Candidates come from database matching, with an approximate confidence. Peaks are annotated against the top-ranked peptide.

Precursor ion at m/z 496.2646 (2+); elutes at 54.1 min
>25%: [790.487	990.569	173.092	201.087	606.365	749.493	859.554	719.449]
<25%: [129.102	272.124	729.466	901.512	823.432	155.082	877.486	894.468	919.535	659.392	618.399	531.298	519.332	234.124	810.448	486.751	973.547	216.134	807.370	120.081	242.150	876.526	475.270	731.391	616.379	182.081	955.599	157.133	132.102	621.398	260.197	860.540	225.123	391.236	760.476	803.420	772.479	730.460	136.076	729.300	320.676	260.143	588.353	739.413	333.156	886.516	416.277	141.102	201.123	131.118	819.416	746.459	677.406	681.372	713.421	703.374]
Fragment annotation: 136.076 -> imm Y, 141.102 -> a2+, 182.081 -> y1+, 320.676 -> b6++, 739.413 -> b7+, 810.448 -> b8+, 823.432 -> y7+, 894.468 -> y8+
Leading candidate: PASLRDVAY - strong, 90%
Theoretical neutral mass: 990.5134 Da; Share of listed intensity explained: 8%; Backbone bonds with an ion: 5 of 8; Protein: TIR domain-containing adapter molecule 1 (TICAM1, Q8IUC6); Taxon: Homo sapiens; Precursor neutral mass: 990.515 Da
Probable co-eluting peptide: AEALSKMKL (2+, m/z 495.79): 132.102 -> y1+, 201.087 -> b2+, 260.197 -> y2+, 272.124 -> b3+, 391.236 -> y3+, 519.332 -> y4+, 606.365 -> y5+, 719.449 -> y6+, 790.487 -> y7+, 919.535 -> y8+

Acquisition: Derived from Homo sapiens. No protease was used to prepare these peptides. Mass spectrometer: Orbitrap Ascend.